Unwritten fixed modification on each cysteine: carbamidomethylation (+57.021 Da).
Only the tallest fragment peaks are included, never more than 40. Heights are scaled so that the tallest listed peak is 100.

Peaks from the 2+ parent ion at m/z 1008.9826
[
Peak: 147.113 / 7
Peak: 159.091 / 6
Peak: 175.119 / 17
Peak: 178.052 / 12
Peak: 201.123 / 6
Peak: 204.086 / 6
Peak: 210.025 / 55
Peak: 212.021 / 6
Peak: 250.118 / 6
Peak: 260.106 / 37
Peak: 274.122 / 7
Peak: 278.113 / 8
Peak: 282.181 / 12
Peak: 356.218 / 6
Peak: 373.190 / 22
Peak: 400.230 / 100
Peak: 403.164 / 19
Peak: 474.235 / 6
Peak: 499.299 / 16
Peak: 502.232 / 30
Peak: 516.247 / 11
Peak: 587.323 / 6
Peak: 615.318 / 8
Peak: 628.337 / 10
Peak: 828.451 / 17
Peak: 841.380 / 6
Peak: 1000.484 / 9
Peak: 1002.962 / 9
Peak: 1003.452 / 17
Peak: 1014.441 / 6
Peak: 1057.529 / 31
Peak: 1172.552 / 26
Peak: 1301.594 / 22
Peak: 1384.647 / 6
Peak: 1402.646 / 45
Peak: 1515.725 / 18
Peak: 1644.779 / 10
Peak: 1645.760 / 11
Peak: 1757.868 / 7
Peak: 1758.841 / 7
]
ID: VCLEITEDGGDSIEVPGAR, probability 99%
Calculated mass: 2015.9470 Da | Error: +1.8 ppm | Share of listed intensity explained: 72% | Bonds covered: 12 of 18 | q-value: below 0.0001 | Source protein: Serpin B5 (SERPINB5, P36952) | Residues: 322-340 | Observed mass: 2015.951 Da
Marked peaks: {"400.230": "y_4", "1402.646": "y_14", "260.106": "b_2", "1057.529": "y_11", "502.232": "b_4", "1172.552": "y_12", "373.190": "b_3", "1301.594": "y_13", "403.164": "internal CLE", "1515.725": "y_15", "175.119": "y_1", "828.451": "y_8", "499.299": "y_5", "516.247": "internal CLEI", "628.337": "y_6", "1644.779": "y_16", "615.318": "b_5", "274.122": "internal CL", "1757.868": "y_17", "356.218": "internal LEI", "1384.647": "y_14-H2O", "474.235": "a_4", "587.323": "a_5", "201.123": "internal SI"}

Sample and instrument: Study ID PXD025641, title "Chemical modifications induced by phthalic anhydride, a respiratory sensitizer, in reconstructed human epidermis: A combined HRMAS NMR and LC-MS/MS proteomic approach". Taxonomy: Homo sapiens. Sample conditions: material: reconstructed human epidermis. Cleavage enzyme: trypsin. Measured on Q Exactive HF.